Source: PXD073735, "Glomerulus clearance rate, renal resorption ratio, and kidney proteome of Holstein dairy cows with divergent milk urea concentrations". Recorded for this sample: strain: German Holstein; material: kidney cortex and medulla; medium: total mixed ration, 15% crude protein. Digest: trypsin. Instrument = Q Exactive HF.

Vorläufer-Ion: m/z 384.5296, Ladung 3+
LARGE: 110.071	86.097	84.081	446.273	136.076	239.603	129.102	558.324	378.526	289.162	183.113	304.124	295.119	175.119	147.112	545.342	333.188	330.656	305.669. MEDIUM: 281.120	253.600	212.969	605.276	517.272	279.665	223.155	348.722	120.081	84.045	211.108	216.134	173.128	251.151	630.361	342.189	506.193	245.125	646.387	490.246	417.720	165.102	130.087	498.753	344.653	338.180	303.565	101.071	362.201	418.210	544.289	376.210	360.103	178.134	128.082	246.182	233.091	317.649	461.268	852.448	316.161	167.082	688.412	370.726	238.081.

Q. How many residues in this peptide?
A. A total of 10 residues.

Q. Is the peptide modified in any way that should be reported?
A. Yes, it carries propionamide on C3.

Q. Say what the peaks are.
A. {"y1 +R": 175.12, "y3 +AS": 333.19, "y4 +I": 446.27, "y5 +V": 545.34, "y6 +T": 646.39, "b4": 506.19, "b4(2+)": 253.60, "b5(2+) +T": 304.12, "y2-NH3": 245.13, "y3-NH3": 316.16, "y9-H2O(2+)": 498.75, "b5-H2O(2+)": 295.12, "b6-H2O(2+)": 344.65, "p-H2O(3+)": 378.53, "int(HTV)": 338.18, "imm L/I": 86.10, "imm H": 110.07}

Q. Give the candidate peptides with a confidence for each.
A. HGC(+71.04)HTVIASR [very high]

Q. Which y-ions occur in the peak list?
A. y1, y3, y4, y5 and y6.